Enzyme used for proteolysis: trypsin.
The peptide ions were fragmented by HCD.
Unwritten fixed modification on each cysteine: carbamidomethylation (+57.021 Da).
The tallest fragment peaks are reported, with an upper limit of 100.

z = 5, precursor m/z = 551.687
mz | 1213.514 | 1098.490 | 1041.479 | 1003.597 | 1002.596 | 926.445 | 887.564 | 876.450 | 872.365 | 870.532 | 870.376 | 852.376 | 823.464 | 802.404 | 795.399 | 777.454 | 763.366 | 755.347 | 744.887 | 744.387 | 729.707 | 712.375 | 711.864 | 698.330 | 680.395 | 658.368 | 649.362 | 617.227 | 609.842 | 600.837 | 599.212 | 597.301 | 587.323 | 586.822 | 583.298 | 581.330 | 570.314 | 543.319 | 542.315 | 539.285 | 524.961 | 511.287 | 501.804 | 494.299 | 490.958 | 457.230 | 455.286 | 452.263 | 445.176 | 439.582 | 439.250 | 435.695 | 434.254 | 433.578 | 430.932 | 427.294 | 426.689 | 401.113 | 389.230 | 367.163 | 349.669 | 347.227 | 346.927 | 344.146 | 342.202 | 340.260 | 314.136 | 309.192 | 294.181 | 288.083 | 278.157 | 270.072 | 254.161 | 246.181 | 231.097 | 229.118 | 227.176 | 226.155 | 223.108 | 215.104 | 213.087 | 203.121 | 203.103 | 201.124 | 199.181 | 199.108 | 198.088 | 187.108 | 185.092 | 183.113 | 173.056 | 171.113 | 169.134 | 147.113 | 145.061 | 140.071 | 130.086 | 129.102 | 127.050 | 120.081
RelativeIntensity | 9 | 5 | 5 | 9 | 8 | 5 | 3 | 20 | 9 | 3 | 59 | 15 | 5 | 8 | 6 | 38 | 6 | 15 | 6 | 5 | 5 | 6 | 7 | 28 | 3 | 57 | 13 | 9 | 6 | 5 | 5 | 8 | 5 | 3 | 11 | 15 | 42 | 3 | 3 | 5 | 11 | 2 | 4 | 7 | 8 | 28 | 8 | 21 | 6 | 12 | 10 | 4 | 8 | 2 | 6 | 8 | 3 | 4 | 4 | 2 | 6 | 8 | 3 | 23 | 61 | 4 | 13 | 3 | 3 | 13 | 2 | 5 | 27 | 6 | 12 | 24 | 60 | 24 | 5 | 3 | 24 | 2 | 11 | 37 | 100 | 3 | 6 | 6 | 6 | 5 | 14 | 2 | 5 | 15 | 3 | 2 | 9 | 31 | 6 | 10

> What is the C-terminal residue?
That is lysine (K).

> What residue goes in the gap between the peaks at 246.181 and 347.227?
The distance between the peaks is 101.046, which fits the residue mass of threonine (T), 101.048.

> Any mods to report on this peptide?
No, there is none to report.

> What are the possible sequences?
LLDLDPRPTMDGDPDTPKPVSFTVK 0.99

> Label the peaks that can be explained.
147.113 (y1), 246.181 (y2), 347.227 (y3), 494.299 (y4), 581.330 (y5), 680.395 (y6), 777.454 (y7), 389.230 (y7^2), 1002.596 (y9), 501.804 (y9^2), 609.842 (y11^2), 658.368 (y12^2), 439.250 (y12^3), 744.387 (y14^2), 227.176 (b2), 342.202 (b3), 455.286 (b4), 570.314 (b5), 823.464 (b7), 511.287 (b9^2), 129.102 (y1-H2O), 130.086 (y1-NH3), 543.319 (y10-H2O^2), 600.837 (y11-H2O^2), 649.362 (b6-H2O), 199.181 (a2), 427.294 (a4), 542.315 (a5), 145.061 (DG-CO internal), 171.113 (PT-CO internal), 173.056 (DG internal), 183.113 (TV-H2O internal), 185.092 (DP-CO internal), 187.108 (VS internal), 199.108 (PT internal), 201.124 (TV internal), 213.087 (DP internal), 226.155 (PK internal), 229.118 (LD internal), 254.161 (PR internal), 288.083 (DGD internal), 314.136 (PDT internal), 344.146 (DLD internal), 445.176 (PTMD internal), 452.263 (PRPT internal), 457.230 (LDLD internal), 539.285 (PDTPK internal), 617.227 (PTMDGD internal), 698.330 (PRPTMD internal), 120.081 (F immonium), 439.582 (y12^3+i), 744.887 (y14^2+i), 1003.597 (y9+i)

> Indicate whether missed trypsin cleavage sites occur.
Zero missed sites.

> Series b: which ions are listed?
b2, b3, b4, b5, b7 and b9.